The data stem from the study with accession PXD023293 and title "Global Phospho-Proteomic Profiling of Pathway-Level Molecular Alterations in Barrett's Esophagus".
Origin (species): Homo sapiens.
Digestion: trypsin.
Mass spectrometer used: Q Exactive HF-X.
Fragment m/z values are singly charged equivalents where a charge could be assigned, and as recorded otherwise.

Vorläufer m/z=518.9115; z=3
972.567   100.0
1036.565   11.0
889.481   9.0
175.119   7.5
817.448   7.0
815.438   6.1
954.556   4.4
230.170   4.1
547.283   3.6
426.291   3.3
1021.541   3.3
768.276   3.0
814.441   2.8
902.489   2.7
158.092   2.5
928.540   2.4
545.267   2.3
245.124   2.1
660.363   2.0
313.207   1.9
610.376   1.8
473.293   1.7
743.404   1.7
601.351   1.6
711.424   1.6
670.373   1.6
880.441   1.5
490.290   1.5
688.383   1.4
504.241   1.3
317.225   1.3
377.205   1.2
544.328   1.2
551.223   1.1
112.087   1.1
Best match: (+229.16)-GSVAGSVGC(+57.02)C(+57.02)SER
Probability correct: 90%
Also possible: -
Elemental formula: C57[13C]4H104N19[15N]O23S2 | Monoisotopic mass: 1553.7129 Da | Matched intensity: 13% | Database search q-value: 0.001 | From protein: Desmocollin-2 (DSC2, Q02487) | Protein positions: 863-875 | Protein's organism: Homo sapiens
Fragment annotation:
| m/z | ion |
|---|---|
| 112.087 | imm. R-NH3 |
| 158.092 | y1-NH3 |
| 175.119 | y1 |
| 230.170 | cleaved tag |
| 473.293 | b3 |
| 544.328 | b4 |
| 551.223 | y4 |
| 601.351 | b5 |
| 670.373 | b6-H2O |
| 688.383 | b6 |
| 768.276 | y6 |